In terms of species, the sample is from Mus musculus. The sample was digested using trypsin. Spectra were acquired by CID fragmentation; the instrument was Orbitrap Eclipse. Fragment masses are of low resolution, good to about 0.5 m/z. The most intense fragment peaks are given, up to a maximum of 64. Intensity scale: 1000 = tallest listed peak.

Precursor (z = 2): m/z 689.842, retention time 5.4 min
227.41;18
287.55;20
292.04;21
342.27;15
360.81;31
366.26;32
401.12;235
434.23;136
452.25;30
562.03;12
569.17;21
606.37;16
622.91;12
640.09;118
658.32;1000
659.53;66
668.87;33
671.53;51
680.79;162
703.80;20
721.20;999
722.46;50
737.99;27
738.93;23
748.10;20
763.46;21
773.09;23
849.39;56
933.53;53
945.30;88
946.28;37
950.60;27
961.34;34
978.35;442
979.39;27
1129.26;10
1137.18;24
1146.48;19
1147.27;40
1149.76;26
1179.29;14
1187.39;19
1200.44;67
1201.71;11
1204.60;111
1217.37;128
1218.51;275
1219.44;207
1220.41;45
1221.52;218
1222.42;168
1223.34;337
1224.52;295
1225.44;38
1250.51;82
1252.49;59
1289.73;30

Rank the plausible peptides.
[+304.2071]-ETADQEPER
Est. probability: 0.99

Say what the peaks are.
y3 401.12 | y5 658.32 | y6 773.09 | y8 945.30 | b1 434.23 | b3 606.37 | b4 721.20 | b5 849.39 | b6 978.35 | b8 1204.60 | b6-17 961.34 | parent-18^2 680.79 | y8+i 946.28 | b6+i 979.39